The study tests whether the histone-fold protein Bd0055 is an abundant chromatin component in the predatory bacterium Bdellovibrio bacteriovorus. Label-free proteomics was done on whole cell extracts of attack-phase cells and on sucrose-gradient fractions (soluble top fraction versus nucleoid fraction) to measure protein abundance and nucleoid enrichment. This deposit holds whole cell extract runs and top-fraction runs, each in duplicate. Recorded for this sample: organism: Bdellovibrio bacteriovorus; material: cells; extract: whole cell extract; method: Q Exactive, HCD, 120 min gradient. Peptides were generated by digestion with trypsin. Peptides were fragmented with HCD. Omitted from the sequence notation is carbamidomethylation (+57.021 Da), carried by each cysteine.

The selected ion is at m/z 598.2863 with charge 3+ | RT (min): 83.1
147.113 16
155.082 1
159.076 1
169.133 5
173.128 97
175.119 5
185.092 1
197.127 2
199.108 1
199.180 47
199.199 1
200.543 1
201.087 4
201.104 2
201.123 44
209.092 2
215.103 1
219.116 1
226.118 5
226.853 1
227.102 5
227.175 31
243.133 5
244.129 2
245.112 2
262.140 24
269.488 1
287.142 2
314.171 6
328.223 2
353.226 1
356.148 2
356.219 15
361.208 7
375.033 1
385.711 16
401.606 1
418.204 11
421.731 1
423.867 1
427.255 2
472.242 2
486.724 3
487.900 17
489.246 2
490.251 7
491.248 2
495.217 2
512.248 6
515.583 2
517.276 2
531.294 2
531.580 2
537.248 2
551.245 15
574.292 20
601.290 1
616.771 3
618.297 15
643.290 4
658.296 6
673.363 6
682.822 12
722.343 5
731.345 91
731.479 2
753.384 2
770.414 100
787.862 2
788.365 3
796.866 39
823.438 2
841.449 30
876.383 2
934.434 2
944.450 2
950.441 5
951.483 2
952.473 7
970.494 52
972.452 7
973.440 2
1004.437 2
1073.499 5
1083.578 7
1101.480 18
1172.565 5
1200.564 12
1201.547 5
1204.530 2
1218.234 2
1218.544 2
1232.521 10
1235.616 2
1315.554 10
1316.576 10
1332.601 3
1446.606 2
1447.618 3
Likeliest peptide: SIMPEERPSFEEVDK
Certainty: 99%
Calculated monoisotopic mass: 1791.8349 Da | Intensity explained: 42% | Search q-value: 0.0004 | Source protein: Flagellar motor stator protein MotA (B9G79_03130, A0A1Z3N593) | Position in protein: 265-279 | Stretches of unproven order: S1-I2, E6-R7, P8-E11
Peak labels:
  147.113 y1
  173.128 a2
  201.123 b2
  244.129 y2-H2O
  245.112 y2-NH3
  262.140 y2
  356.148 internal PEE
  361.208 y3
  472.242 y4-H2O
  487.900 y12+++
  490.251 y4
  512.248 internal PEER
  531.580 y13+++
  618.297 y10++
  643.290 b11-H2O++
  682.822 y11++
  722.343 y12-H2O++
  731.345 y12++
  787.862 y13-H2O++
  788.365 y13-H2O++ M+1
  796.866 y13++
  950.441 y8
Probably co-isolated: LLEAPVGVGGER [z=2] - y1 175.119, b2 227.175, b3 356.219, y4 418.204, b4 427.255, y5 517.276, y6 574.292, y7 673.363, y8 770.414, y9 841.449, y10 970.494, y11 1083.578